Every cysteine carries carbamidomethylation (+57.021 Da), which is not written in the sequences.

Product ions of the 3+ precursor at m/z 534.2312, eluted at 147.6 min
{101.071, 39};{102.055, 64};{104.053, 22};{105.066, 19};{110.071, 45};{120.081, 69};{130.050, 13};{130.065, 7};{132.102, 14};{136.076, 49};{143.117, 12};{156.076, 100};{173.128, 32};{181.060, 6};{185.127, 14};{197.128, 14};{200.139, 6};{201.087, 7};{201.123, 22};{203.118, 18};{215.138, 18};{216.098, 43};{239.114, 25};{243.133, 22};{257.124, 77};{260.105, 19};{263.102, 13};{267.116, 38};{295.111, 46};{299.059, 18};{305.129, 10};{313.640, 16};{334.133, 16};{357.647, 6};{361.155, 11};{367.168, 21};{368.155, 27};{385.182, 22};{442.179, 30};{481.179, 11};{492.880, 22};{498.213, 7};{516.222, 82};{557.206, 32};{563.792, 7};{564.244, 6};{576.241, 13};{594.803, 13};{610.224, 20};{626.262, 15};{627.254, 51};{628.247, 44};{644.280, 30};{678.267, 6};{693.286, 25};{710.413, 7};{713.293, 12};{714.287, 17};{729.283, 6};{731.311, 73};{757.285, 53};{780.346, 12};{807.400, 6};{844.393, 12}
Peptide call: M(+15.99)FFDAELSQMQTH
How sure: secure
Mods: oxidation on M1 | Precursor error: +1.3 ppm | Share of listed intensity explained: 78% | Bonds covered: 11 of 12 | Precursor neutral mass: 1599.672 Da
Peak assignments: y(1) = 156.076, y(4) = 516.222, y(2) = 257.124, y(6) = 731.311, F immonium = 120.081, E immonium = 102.055, b(6) = 757.285, y(5)-NH3 = 627.254, b(2) = 295.111, H immonium = 110.071, b(5) = 628.247, int(SQ) = 216.098, Q immonium = 101.071, a(2) = 267.116, b(4) = 557.206, int(LS-CO) = 173.128, y(5) = 644.280, b(3) = 442.179, y(3)-NH3 = 368.155, y(2)-H2O = 239.114, b(6)-CH4SO = 693.286, int(LS) = 201.123, int(EL) = 243.133, y(3) = 385.182, M immonium = 104.053, y(3)-H2O = 367.168, int(QM) = 260.105, int(EL-CO) = 215.138, y(6)-NH3 = 714.287, y(5)-H2O^2+ = 313.640, int(FD) = 263.102, y(7) = 844.393, int(MQT) = 361.155, y(4)-H2O = 498.213, int(AE) = 201.087, y(6)-NH3^2+ = 357.647, b(5)-CH4SO = 564.244

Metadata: The analysed material came from Homo sapiens. Recorded for this sample: material: breast tumour tissue (FFPE) spiked with super-SILAC mix. The method of fragmentation was HCD.